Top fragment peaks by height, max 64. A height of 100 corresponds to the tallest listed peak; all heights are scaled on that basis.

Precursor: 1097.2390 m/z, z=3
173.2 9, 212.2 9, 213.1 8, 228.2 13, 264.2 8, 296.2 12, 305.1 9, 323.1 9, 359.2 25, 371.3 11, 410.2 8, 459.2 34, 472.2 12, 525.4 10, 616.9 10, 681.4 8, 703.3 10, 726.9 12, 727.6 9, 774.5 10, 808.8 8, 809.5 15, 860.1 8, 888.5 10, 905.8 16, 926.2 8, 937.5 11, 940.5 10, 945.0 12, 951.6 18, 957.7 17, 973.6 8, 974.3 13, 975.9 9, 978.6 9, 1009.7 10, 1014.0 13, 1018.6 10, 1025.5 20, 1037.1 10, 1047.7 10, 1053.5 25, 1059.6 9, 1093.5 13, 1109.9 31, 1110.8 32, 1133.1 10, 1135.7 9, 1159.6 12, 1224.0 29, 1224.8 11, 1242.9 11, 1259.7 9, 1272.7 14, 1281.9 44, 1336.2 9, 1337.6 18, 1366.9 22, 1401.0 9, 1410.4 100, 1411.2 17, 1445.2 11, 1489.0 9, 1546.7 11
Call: ISTGISGLDEVLC[Carbamidomethyl]GGLTPDRLYLLEGTPGTGK, probability 90%
Chemical formula: C143H237N37O49S; Calculated monoisotopic mass: 3288.6912 Da; Matched intensity: 20%; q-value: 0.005; Residues whose order the peaks leave open: I1-G4, S6-D9, E10-V11, L12-G14, G15-L21, Y22-T27, P28-G29, T30-K32
Ion assignments: a2 (173.2), y3 (305.1), b4 (359.2), y5 (459.2), b5 (472.2), y18(2+) (945.0), y21(2+) (1109.9), y11 (1135.7), y23(2+) (1224.0), b25(2+) or y25(2+) (1337.6)

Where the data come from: Species: Methylorubrum extorquens PA1. Experimental condition: strain: PA1; material: bacterial cells. enzyme=trypsin. Peptides were fragmented with HCD and the spectra were recorded on Orbitrap Fusion. Low-resolution MS/MS; allow 0.5 m/z on fragment masses.